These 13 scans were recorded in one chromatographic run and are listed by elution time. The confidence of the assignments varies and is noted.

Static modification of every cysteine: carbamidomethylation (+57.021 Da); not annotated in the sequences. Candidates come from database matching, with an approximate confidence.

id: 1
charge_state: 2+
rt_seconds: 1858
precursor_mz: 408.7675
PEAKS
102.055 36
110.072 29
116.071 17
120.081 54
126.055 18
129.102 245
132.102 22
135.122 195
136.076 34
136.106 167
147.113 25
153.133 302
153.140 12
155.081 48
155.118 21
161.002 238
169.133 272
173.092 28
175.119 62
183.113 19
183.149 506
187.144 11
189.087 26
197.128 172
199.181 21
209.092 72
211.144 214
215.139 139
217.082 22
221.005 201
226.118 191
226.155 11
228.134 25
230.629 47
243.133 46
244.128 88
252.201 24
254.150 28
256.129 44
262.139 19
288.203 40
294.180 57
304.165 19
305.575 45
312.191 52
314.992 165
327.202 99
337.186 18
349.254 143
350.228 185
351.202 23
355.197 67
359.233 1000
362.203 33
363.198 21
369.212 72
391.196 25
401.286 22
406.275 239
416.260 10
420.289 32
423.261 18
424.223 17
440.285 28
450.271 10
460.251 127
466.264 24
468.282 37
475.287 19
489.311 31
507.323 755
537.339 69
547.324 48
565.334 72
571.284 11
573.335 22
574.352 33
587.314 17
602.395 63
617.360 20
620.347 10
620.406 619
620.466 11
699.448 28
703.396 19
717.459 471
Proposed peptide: VPLTGPVK(+6)
ID confidence: confident
Other contenders: n/a
Molecular formula: C32[13C]6H67N9O10
Cleavages seen: 7 of 7
Protein's organism: Mus musculus
Observed mass: 815.520 Da
Order taken from the database: none
Peak annotations: 359.233 is y7++ | 507.323 is y5+ | 620.406 is y6+ | 183.149 is internal-PL-CO | 717.459 is y7+ | 153.133 is y1+ | 169.133 is a2+ | 406.275 is y4+ | 211.144 is internal-PL | 135.122 is y1-H2O+ | 350.228 is y7-H2O++ | 197.128 is b2+ | 136.106 is y1-NH3+ | 349.254 is y3+ | 215.139 is internal-LT | 565.334 is b6+ | 369.212 is internal-PLTG | 537.339 is a6+ | 355.197 is internal-TGPV | 602.395 is y6-H2O+ | 294.180 is internal-PLT-H2O | 312.191 is internal-PLT | 155.081 is internal-GP | 547.324 is b6-H2O+ | 256.129 is internal-TGP | 468.282 is b5+ | 489.311 is y5-H2O+ | 254.150 is internal-GPV | 699.448 is y7-H2O+ | 440.285 is a5+ | 252.201 is y2+ | 466.264 is internal-PLTGP | 187.144 is internal-LT-CO | 450.271 is b5-H2O+

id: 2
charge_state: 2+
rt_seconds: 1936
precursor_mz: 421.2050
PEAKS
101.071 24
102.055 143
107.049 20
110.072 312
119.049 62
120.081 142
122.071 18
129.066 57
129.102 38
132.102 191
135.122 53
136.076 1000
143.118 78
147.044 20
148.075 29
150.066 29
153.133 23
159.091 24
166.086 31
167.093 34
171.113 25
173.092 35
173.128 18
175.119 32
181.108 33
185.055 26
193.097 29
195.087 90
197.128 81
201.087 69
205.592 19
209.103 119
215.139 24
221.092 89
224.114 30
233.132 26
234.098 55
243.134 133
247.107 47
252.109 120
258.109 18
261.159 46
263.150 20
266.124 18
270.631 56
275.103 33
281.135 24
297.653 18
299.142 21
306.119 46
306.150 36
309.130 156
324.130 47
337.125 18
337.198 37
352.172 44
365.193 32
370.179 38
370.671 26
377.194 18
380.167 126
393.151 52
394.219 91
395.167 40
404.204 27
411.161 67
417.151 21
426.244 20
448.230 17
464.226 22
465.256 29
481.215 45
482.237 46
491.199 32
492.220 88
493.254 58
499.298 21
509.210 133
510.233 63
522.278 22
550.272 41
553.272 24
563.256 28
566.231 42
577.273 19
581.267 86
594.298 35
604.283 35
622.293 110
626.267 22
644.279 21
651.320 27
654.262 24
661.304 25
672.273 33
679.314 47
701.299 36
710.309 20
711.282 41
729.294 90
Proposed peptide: HADSVAEL
ID confidence: confident
Other contenders: n/a
Molecular formula: C35H56N10O14
Cleavages seen: 6 of 7
Observed mass: 840.395 Da
Order taken from the database: H1-A2
Peak annotations: 110.072 is imm(H) | 132.102 is y1+ | 102.055 is imm(E) | 243.134 is y2-H2O+ | 209.103 is b2+ | 492.220 is b5-H2O+ | 581.267 is b6+ | 411.161 is b4+ | 510.233 is b5+ | 393.151 is b4-H2O+ | 324.130 is b3+ | 482.237 is a5+ | 306.119 is b3-H2O+ | 181.108 is a2+ | 563.256 is b6-H2O+ | 553.272 is a6+ | 710.309 is b7+

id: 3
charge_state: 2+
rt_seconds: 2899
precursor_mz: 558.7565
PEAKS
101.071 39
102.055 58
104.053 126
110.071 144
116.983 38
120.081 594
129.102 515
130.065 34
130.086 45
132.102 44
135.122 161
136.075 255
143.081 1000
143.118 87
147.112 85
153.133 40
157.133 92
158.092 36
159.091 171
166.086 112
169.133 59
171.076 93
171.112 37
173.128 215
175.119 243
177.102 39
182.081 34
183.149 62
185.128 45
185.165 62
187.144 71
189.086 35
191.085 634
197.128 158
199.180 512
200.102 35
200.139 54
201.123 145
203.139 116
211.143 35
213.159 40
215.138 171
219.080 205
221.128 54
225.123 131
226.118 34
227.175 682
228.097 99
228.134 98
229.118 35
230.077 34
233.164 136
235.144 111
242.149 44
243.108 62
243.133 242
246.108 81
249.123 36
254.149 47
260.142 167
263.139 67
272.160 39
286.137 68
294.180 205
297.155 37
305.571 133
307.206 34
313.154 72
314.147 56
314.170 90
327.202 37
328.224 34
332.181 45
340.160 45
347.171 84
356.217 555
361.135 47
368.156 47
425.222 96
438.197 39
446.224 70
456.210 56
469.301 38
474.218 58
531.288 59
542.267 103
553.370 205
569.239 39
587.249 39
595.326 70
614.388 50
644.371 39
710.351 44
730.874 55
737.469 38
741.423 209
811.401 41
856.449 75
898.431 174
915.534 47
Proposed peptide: SMSTDGLMKF
ID confidence: fairly confident
Other contenders: n/a
Molecular formula: C47H77N11O16S2
Cleavages seen: 7 of 9
Protein's organism: Mus musculus
Observed mass: 1115.498 Da
Order taken from the database: S1-M2, G6-L7
Peak annotations: 191.085 is a2+ | 120.081 is imm(F) | 219.080 is b2+ | 294.180 is y2+ | 898.431 is y8+ | 104.053 is imm(M) | 166.086 is y1+ | 425.222 is y3+ | 347.171 is y6-NH3++ | 595.326 is y5+ | 710.351 is y6+ | 811.401 is y7+

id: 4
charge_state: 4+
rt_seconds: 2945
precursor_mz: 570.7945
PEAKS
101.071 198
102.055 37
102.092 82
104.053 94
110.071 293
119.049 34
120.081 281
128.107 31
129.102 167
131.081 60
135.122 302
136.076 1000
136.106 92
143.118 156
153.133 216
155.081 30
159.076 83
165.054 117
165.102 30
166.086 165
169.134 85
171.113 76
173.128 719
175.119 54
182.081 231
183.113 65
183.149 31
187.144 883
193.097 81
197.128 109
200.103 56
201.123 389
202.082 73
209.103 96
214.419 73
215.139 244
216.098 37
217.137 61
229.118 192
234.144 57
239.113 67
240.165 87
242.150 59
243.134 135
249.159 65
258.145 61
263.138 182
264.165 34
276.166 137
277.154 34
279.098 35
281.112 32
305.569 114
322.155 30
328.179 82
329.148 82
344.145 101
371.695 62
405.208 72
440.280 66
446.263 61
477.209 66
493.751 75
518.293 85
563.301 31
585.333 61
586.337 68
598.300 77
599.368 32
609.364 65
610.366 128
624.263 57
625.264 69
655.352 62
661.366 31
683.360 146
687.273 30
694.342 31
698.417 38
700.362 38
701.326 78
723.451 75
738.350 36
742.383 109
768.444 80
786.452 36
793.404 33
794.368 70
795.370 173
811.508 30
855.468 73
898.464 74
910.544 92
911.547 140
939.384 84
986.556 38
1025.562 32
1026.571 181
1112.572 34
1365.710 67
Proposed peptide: TLYDIAHTPGVAADLSHIETR
ID confidence: confident
Other contenders: n/a
Molecular formula: C100H158N28O33
Cleavages seen: 10 of 20
Protein's organism: Mus musculus
Observed mass: 2279.149 Da
Order taken from the database: T1-L2, Y3-T8, P9-V11, A12-D14
Peak annotations: 136.076 is imm(Y) | 187.144 is a2+ | 110.071 is imm(H) | 215.139 is b2+ | 683.360 is y13++ | 276.166 is y2+ | 197.128 is b2-H2O+ | 742.383 is y6+ | 518.293 is y4+ | 328.179 is y5++ | 855.468 is y7+ | 405.208 is y3+ | 1365.710 is y13+ | 371.695 is y6++ | 655.352 is y5+ | 242.150 is internal-VAA | 175.119 is y1+ | 102.055 is imm(E) | 1112.572 is y10+ | 793.404 is y15-H2O++

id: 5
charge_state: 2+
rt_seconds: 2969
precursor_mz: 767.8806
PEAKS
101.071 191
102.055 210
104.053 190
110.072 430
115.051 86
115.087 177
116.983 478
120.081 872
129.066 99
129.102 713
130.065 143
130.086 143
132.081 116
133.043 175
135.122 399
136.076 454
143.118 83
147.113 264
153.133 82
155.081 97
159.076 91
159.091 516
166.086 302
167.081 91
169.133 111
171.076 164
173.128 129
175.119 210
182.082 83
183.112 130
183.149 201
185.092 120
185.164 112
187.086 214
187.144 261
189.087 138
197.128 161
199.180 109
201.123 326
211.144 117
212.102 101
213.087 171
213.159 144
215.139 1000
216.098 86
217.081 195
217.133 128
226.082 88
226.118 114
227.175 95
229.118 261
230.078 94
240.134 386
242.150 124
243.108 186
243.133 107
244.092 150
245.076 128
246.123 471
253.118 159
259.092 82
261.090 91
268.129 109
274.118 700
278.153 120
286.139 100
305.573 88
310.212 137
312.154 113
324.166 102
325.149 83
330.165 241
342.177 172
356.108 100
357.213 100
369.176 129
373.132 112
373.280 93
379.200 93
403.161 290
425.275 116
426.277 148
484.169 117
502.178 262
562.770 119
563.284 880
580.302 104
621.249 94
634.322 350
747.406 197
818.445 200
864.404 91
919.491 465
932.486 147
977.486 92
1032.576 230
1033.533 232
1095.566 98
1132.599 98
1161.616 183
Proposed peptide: SWEVTGECNVLLK
ID confidence: leaning
Other contenders: n/a
Observed mass: 1533.747 Da
Peak annotations: 129.102 is y1-H2O+ | 274.118 is b2+ | 159.091 is imm(W) | 246.123 is a2+ | 403.161 is b3+ | 147.113 is y1+ | 1033.533 is y9+ | 102.055 is imm(E) | 133.043 is imm(C(cam)) | 932.486 is y8+ | 130.086 is y1-NH3+ | 1132.599 is y10+ | 373.280 is y3+

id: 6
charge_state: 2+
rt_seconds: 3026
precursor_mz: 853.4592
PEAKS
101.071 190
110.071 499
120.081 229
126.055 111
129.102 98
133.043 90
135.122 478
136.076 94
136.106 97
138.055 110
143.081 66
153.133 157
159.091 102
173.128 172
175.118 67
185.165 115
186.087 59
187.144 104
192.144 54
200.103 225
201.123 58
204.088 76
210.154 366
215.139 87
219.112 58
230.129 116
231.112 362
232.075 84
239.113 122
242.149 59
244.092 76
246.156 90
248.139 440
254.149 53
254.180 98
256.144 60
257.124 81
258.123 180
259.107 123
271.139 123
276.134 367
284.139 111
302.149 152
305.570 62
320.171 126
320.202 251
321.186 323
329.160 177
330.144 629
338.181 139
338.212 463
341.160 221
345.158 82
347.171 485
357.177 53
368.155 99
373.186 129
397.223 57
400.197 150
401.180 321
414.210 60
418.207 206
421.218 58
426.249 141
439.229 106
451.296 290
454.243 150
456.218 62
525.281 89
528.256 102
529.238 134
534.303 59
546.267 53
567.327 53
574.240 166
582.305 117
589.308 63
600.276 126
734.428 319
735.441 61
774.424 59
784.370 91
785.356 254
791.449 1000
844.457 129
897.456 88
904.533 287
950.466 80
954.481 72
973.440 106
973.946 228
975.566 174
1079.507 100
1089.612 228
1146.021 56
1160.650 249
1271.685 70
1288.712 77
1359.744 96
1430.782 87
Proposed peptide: QFAAQANAIGPWIQGK(+6)
ID confidence: confident
Other contenders: n/a
Molecular formula: C72[13C]6H118N22O21
Cleavages seen: 13 of 15
Protein's organism: Mus musculus
Observed mass: 1704.904 Da
Order taken from the database: Q1-F2, P11-W12
Peak annotations: 791.449 is y7+ | 330.144 is b3-NH3+ | 347.171 is b3+ | 135.122 is y1-H2O+ | 338.212 is y3+ | 248.139 is a2+ | 276.134 is b2+ | 210.154 is y2+ | 321.186 is y3-NH3+ | 401.180 is b4-NH3+ | 734.428 is y6+ | 451.296 is y4+ | 904.533 is y8+ | 785.356 is b8-NH3+ | 320.202 is y3-H2O+ | 1160.650 is y11+ | 120.081 is imm(F) | 1089.612 is y10+ | 200.103 is internal-AQ | 341.160 is internal-GPW | 418.207 is b4+ | 101.071 is a1+ | 258.123 is b2-H2O+ | 329.160 is b3-H2O+ | 975.566 is y9+ | 153.133 is y1+ | 400.197 is b4-H2O+ | 454.243 is internal-IGPW | 529.238 is b5-NH3+ | 844.457 is prec-H2O++ | 600.276 is b6-NH3+ | 259.107 is b2-NH3+ | 271.139 is internal-AAQ | 582.305 is internal-PWIQG | 284.139 is internal-PW | 528.256 is b5-H2O+ | 159.091 is imm(W) | 136.106 is y1-NH3+ | 1359.744 is y13+ | 784.370 is b8-H2O+ | 525.281 is internal-PWIQ | 897.456 is b9-H2O+ | 1430.782 is y14+ | 257.124 is internal-ANA | 1288.712 is y12+ | 954.481 is b10-H2O+ | 1271.685 is y12-NH3+ | 143.081 is internal-AA | 256.144 is internal-PW-CO | 242.149 is internal-IQ | 774.424 is y7-NH3+ | 186.087 is internal-AN | 219.112 is internal-FA | 397.223 is internal-PWI | 192.144 is y2-H2O+ | 546.267 is b5+

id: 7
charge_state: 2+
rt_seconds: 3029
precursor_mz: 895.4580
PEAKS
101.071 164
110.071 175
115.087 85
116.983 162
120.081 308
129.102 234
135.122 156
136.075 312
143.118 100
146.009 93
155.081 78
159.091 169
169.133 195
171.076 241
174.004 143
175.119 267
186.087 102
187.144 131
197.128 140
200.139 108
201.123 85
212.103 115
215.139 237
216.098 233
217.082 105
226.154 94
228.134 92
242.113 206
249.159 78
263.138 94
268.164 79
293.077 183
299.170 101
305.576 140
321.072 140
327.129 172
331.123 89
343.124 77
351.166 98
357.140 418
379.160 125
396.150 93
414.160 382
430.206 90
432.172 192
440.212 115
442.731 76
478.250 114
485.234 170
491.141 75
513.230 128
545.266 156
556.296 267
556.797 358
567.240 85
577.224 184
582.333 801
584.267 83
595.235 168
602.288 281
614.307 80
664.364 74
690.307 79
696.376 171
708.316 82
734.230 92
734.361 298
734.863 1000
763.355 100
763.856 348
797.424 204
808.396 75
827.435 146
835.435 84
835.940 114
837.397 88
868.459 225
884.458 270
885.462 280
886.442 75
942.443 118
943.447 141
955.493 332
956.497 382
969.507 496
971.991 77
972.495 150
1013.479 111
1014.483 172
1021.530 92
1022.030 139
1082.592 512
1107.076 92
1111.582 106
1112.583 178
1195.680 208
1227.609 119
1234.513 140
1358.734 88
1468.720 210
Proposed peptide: TDSGAYILTATNPGGFAK(+6)
ID confidence: confident
Other contenders: n/a
Molecular formula: C73[13C]6H122N20O27
Cleavages seen: 9 of 17
Protein's organism: Mus musculus
Observed mass: 1788.901 Da
Order taken from the database: T1-D2, S3-A5, P13-K18
Peak annotations: 582.333 is y6+ | 1082.592 is y11+ | 969.507 is y10+ | 414.160 is b5-H2O+ | 136.075 is imm(Y) | 120.081 is imm(F) | 216.098 is internal-SGA | 868.459 is y9+ | 1195.680 is y12+ | 797.424 is y8+ | 432.172 is b5+ | 577.224 is b6-H2O+ | 696.376 is y7+ | 595.235 is b6+ | 135.122 is y1-H2O+ | 379.160 is internal-SGAY | 212.103 is internal-PGG | 217.082 is b2+ | 430.206 is internal-PGGFA | 331.123 is internal-DSGA | 1358.734 is y13+ | 567.240 is a6+ | 708.316 is b7+ | 690.307 is b7-H2O+ | 343.124 is b4-H2O+ | 886.442 is prec-H2O++

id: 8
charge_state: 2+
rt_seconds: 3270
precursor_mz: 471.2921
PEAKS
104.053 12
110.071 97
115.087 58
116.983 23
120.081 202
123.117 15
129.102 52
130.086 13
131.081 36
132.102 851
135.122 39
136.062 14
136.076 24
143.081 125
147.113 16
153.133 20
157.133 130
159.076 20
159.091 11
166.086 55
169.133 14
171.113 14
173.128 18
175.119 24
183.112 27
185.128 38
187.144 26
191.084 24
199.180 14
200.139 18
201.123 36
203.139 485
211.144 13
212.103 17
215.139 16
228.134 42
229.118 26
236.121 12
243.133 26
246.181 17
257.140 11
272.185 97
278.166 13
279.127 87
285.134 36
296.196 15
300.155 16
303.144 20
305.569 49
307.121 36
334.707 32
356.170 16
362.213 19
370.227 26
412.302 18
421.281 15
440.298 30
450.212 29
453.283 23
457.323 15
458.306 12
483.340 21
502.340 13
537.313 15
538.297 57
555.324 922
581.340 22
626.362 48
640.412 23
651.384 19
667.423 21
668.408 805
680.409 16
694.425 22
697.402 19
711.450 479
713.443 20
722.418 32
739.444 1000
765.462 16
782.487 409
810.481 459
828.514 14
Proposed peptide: RIGLDLAAL
ID confidence: confident
Other contenders: n/a
Molecular formula: C42H76N12O12
Cleavages seen: 5 of 8
Protein's organism: Mus musculus
Observed mass: 940.570 Da
Order taken from the database: R1-L4
Peak annotations: 739.444 is b7+ | 555.324 is b5+ | 132.102 is y1+ | 668.408 is b6+ | 203.139 is y2+ | 711.450 is a7+ | 810.481 is b8+ | 782.487 is a8+ | 143.081 is internal-AA | 115.087 is internal-AA-CO | 538.297 is b5-NH3+ | 185.128 is y2-H2O+ | 201.123 is internal-LD-CO | 334.707 is b6++ | 722.418 is b7-NH3+ | 440.298 is b4+ | 370.227 is b7++ | 229.118 is internal-LD | 640.412 is a6+ | 651.384 is b6-NH3+ | 412.302 is a4+ | 300.155 is internal-DLA | 537.313 is b5-H2O+ | 171.113 is internal-IG | 278.166 is b5++

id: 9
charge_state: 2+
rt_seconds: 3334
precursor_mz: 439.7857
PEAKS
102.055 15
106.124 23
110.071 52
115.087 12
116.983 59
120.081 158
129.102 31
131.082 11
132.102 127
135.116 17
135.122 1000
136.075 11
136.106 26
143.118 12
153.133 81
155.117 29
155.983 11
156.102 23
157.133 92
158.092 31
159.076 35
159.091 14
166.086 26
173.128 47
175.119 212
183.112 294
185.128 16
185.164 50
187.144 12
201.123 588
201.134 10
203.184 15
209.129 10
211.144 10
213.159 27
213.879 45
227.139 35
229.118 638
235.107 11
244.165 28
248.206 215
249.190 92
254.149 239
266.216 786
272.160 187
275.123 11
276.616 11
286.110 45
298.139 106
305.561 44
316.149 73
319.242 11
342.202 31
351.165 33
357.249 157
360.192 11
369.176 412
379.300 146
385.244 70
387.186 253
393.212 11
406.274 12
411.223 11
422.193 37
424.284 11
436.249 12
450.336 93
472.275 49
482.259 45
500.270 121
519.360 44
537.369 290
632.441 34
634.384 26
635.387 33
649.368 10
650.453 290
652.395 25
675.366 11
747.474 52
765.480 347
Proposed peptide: LDASLIIK(+6)
ID confidence: fairly confident
Other contenders: n/a
Molecular formula: C34[13C]6H73N9O12
Cleavages seen: 6 of 7
Protein's organism: Mus musculus
Observed mass: 877.557 Da
Order taken from the database: A3-S4
Peak annotations: 135.122 is y1-H2O+ | 266.216 is y2+ | 229.118 is b2+ | 201.123 is a2+ | 369.176 is b4-H2O+ | 765.480 is y7+ | 650.453 is y6+ | 387.186 is b4+ | 248.206 is y2-H2O+ | 272.160 is a3+ | 379.300 is y3+ | 500.270 is b5+ | 249.190 is y2-NH3+ | 153.133 is y1+ | 385.244 is internal-ASLI | 747.474 is y7-H2O+ | 472.275 is a5+ | 482.259 is b5-H2O+ | 159.076 is internal-AS | 632.441 is y6-H2O+ | 136.106 is y1-NH3+ | 131.082 is internal-AS-CO

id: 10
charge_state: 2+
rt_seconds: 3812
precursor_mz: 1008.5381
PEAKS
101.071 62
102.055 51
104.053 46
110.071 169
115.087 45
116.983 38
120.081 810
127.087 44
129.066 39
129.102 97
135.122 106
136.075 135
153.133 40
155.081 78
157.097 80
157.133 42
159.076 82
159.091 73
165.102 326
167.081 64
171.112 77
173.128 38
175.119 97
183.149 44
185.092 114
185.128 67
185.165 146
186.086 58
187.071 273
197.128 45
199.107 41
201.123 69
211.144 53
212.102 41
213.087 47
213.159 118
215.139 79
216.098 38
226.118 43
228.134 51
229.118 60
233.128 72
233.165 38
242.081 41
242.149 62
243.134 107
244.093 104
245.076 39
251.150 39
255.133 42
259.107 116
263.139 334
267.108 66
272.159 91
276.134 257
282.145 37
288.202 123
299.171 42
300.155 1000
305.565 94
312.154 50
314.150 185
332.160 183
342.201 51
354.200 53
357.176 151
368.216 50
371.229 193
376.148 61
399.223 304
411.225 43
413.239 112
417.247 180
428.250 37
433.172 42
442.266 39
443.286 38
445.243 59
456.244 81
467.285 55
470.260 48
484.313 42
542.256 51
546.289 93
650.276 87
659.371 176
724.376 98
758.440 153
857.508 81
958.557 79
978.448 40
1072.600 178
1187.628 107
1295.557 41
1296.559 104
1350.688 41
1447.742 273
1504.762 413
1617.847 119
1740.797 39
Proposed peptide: GELVLGPYDNTVVLEELR
ID confidence: confident
Other contenders: n/a
Molecular formula: C90H146N22O30
Cleavages seen: 16 of 17
Protein's organism: Mus musculus
Observed mass: 2015.062 Da
Order taken from the database: G1-E2
Peak annotations: 300.155 is b3+ | 1504.762 is y13+ | 399.223 is b4+ | 1447.742 is y12+ | 187.071 is b2+ | 371.229 is a4+ | 417.247 is y3+ | 1072.600 is y9+ | 659.371 is y5+ | 758.440 is y6+ | 136.075 is imm(Y) | 288.202 is y2+ | 1617.847 is y14+ | 1187.628 is y10+ | 724.376 is y12++ | 175.119 is y1+ | 546.289 is y4+ | 272.159 is a3+ | 159.076 is a2+ | 857.508 is y7+ | 958.557 is y8+ | 376.148 is internal-PYD | 102.055 is imm(E) | 342.201 is internal-ELV | 433.172 is internal-GPYD | 1350.688 is y11+ | 282.145 is b3-H2O+

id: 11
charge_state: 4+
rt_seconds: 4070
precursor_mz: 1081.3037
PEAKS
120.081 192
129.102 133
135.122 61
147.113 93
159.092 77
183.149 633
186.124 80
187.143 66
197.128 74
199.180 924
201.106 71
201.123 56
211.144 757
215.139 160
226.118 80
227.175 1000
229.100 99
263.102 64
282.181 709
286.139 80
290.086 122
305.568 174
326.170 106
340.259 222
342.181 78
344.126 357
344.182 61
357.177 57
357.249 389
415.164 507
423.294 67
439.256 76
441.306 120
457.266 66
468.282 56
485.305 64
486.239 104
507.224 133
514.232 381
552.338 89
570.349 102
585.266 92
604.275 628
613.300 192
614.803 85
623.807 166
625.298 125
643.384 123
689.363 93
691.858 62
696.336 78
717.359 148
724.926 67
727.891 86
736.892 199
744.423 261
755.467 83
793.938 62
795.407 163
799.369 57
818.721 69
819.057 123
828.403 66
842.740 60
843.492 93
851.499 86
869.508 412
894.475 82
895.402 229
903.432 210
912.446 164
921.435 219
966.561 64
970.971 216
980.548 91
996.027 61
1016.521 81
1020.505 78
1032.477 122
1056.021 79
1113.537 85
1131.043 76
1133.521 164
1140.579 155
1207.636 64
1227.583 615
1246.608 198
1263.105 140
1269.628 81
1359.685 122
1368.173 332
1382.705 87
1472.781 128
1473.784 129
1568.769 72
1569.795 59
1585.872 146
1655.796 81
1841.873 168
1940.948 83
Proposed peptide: LILTEGKNPPFFDIPLAPMDAVVGESADLECHVTGTQPIK picked at isotope +2
ID confidence: confident
Other contenders: n/a
Molecular formula: C194H307N47O60S2
Cleavages seen: 27 of 39
Protein's organism: Mus musculus
Observed mass: 4321.186 Da (M+2 peak)
Order taken from the database: G6-K7, P10-D13, P15-L16, P18-M19, G24-E25, A27-D28, T34-T36, P38-I39
Peak annotations: 227.175 is b2+ | 199.180 is a2+ | 211.144 is internal-IP | 282.181 is internal-PLA | 183.149 is internal-IP-CO | 604.275 is internal-PPFFD | 1227.583 is y23++ | 415.164 is internal-APMD | 869.508 is b8+ | 357.249 is y3+ | 514.232 is internal-PMDAV | 344.126 is internal-PMD | 1368.173 is y26++ | 744.423 is y7+ | 340.259 is b3+ | 921.435 is y17++ | 970.971 is y18++ | 736.892 is b13++ | 613.300 is internal-PMDAVV | 120.081 is imm(F) | 1841.873 is y17+ | 912.446 is y26+++ | 215.139 is internal-LT | 1140.579 is y10+ | 717.359 is internal-PPFFDI | 1585.872 is b14+ | 1263.105 is y24++ | 129.102 is y1-H2O+ | 507.224 is internal-PFFD | 1473.784 is b13+ M+1 | 1472.781 is b13+ | 625.298 is internal-PLAPMD | 819.057 is y23+++ M+1 | 441.306 is b4+ | 326.170 is internal-DIP | 570.349 is b5+ | 229.100 is internal-PM | 843.492 is y8+ | 147.113 is y1+ | 980.548 is y9+ | 552.338 is b5-H2O+ | 1382.705 is y12+ | 727.891 is b13-H2O++ | 851.499 is b8-H2O+ | 1113.537 is y21++ | 1940.948 is y18+ | 755.467 is b7+ | 1655.796 is y15+ | 1269.628 is y11+ | 286.139 is internal-DAV | 186.124 is internal-GK | 226.118 is internal-QP | 1056.021 is y20++ | 1020.505 is y19++ | 342.181 is internal-PPF | 439.256 is internal-DIPL | 197.128 is internal-LT-H2O | 1568.769 is y14+ | 201.106 is internal-PM-CO | 818.721 is y23+++ | 423.294 is b4-H2O+ | 457.266 is internal-ILTE | 187.143 is internal-LT-CO | 828.403 is y15++ | 485.305 is y4+ | 263.102 is internal-FD | 966.561 is b9+ | 691.858 is y12++ | 344.182 is internal-LTE | 201.123 is internal-VT | 468.282 is y4-NH3+

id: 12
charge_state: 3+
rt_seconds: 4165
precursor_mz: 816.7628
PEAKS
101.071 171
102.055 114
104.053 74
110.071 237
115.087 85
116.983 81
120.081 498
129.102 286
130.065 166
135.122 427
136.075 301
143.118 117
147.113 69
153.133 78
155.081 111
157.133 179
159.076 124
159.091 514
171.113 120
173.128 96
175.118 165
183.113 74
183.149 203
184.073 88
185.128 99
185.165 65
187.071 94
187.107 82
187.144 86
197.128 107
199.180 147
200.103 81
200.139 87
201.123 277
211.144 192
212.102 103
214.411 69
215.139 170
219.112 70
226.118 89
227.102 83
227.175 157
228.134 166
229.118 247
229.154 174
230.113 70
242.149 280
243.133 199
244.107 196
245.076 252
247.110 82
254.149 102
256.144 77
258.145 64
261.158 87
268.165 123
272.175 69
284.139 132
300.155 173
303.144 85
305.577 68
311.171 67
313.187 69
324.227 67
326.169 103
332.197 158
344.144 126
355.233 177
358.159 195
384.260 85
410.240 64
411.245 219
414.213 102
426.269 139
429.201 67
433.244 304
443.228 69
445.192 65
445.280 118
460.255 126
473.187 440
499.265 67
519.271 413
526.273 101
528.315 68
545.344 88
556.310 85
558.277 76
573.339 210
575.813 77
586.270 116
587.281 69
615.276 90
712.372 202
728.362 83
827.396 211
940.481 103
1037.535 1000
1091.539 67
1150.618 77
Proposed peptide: ADLEWLRGIGWIPLDSVDHVR picked at isotope +1
ID confidence: confident
Other contenders: n/a
Molecular formula: C112H171N31O31
Cleavages seen: 13 of 20
Protein's organism: Mus musculus
Observed mass: 2447.267 Da (M+1 peak)
Order taken from the database: A1-D2, R7-W11, S16-V17, H19-V20
Peak annotations: 1037.535 is y9+ | 159.091 is imm(W) | 519.271 is y9++ | 110.071 is imm(H) | 411.245 is y3+ | 827.396 is y7+ | 712.372 is y6+ | 358.159 is internal-DLE | 300.155 is b3+ | 228.134 is internal-GIG | 175.118 is y1+ | 159.076 is a2+ | 102.055 is imm(E) | 326.169 is internal-PLD | 940.481 is y8+ | 414.213 is internal-GIGW | 526.273 is y4+ | 187.071 is b2+ | 615.276 is b5+ | 728.362 is b6+ | 575.813 is y10++ | 1150.618 is y10+ | 587.281 is a5+ | 429.201 is b4+ | 324.227 is internal-IPL

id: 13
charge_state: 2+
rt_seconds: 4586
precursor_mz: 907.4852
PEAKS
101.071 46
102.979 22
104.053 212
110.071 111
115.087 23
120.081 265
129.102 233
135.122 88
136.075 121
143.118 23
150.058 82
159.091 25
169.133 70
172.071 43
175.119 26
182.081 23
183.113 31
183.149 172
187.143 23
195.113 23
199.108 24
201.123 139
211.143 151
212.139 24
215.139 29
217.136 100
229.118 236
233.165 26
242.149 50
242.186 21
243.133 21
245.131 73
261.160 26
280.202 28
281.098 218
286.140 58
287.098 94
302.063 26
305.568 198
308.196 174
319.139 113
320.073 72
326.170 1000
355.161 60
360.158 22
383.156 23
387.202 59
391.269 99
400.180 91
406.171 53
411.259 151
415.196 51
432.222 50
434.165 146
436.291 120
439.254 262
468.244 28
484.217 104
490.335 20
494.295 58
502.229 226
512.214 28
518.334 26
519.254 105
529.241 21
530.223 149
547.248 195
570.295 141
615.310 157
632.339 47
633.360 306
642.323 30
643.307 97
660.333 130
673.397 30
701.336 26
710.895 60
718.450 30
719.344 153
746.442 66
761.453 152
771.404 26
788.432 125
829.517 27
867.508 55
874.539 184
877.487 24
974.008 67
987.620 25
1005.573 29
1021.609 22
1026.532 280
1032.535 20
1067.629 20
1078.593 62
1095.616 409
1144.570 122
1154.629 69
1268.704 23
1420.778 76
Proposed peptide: LDGNFLKPPIPLDLMM
ID confidence: confident
Other contenders: n/a
Molecular formula: C84H136N18O22S2
Cleavages seen: 10 of 15
Protein's organism: Mus musculus
Observed mass: 1812.956 Da
Order taken from the database: L1-D2, P8-I10, P11-D13
Peak annotations: 326.170 is internal-PLD | 1095.616 is b10+ | 633.360 is internal-PPIPLD | 1026.532 is y9+ | 120.081 is imm(F) | 439.254 is internal-IPLD | 229.118 is b2+ | 281.098 is y2+ | 104.053 is imm(M) | 547.248 is b5+ | 308.196 is internal-PPI | 719.344 is y6+ | 530.223 is b5-NH3+ | 434.165 is internal-DGNF | 570.295 is internal-PLDLM | 201.123 is a2+ | 660.333 is b6+ | 788.432 is b7+ | 436.291 is internal-LKPP | 319.139 is internal-GNF | 519.254 is a5+ | 643.307 is b6-NH3+ | 287.098 is internal-DGN | 400.180 is b4+ | 150.058 is y1+ | 1420.778 is b13+ | 1154.629 is y10+ | 1078.593 is b10-NH3+ | 710.895 is b13++ | 286.140 is b3+ | 432.222 is internal-GNFL | 632.339 is a6+ | 642.323 is b6-H2O+ | 701.336 is y6-H2O+ | 771.404 is b7-NH3+ | 518.334 is internal-PPIPL | 383.156 is b4-NH3+ | 360.158 is internal-DLM | 529.241 is b5-H2O+ | 1067.629 is a10+

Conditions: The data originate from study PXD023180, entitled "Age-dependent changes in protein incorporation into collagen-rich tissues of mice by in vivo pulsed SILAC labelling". The sample was taken from Mus musculus. Recorded for this sample: treatment: pulsed SILAC heavy lysine diet. The peptides result from digestion with trypsin. Tandem mass spectra were obtained by HCD.